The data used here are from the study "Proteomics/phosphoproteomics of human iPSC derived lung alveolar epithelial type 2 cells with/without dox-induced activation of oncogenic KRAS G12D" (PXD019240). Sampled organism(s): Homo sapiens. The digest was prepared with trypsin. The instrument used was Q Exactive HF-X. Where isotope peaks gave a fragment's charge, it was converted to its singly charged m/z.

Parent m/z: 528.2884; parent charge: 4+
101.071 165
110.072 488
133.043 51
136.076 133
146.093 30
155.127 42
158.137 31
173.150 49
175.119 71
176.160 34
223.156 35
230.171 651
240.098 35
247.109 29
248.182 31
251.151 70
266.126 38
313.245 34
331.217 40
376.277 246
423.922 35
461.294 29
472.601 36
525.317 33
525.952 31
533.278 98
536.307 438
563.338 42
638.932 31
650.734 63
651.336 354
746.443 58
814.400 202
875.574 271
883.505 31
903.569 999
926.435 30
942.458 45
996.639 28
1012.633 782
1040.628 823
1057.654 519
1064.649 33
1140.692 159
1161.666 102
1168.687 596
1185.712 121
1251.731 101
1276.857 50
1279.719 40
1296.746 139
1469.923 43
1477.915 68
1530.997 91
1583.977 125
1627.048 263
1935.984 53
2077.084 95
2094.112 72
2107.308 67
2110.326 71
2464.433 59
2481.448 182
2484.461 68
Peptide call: (+229.16)-TSAGK(+229.16)HQQYDC(+57.02)K(+229.16)
Probability correct: 0.99
Modified residues: a TMT 6/10/11-plex tag on the N-terminus, a TMT 6/10/11-plex tag on K5, carbamidomethylation on C11 and a TMT 6/10/11-plex tag on K12
Chemical formula: C82[13C]12H151N22[15N]3O27S
Calculated monoisotopic mass: 2109.1246 Da
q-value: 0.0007
Protein match: Active breakpoint cluster region-related protein (ABR, Q12979)
Species: Homo sapiens
Neutral mass: 2109.124 Da
Stretches of unproven order: S2-K5
Fragment annotation:
101.071 165 immonium Q
110.072 488 immonium H
133.043 51 immonium C(cam)
136.076 133 immonium Y
146.093 30 ?
155.127 42 ?
158.137 31 ?
173.150 49 ?
175.119 71 ?
176.160 34 ?
223.156 35 ?
230.171 651 intact tag
240.098 35 ?
247.109 29 ?
248.182 31 ?
251.151 70 ?
266.126 38 int. HQ
313.245 34 ?
331.217 40 b1
376.277 246 y1
423.922 35 ?
461.294 29 a3
472.601 36 ?
525.317 33 ?
525.952 31 ?
533.278 98 ?
536.307 438 y2
563.338 42 ?
638.932 31 ?
650.734 63 ?
651.336 354 y3
746.443 58 ?
814.400 202 y4
875.574 271 a5
883.505 31 ?
903.569 999 b5
926.435 30 ?
942.458 45 y5
996.639 28 ?
1012.633 782 a6
1040.628 823 b6
1057.654 519 ?
1064.649 33 ?
1140.692 159 a7
1161.666 102 ?
1168.687 596 b7
1185.712 121 ?
1251.731 101 ?
1276.857 50 ?
1279.719 40 b8-NH3
1296.746 139 b8
1469.923 43 ?
1477.915 68 ?
1530.997 91 ?
1583.977 125 ?
1627.048 263 ?
1935.984 53 ?
2077.084 95 ?
2094.112 72 ?
2107.308 67 ?
2110.326 71 ?
2464.433 59 ?
2481.448 182 ?
2484.461 68 ?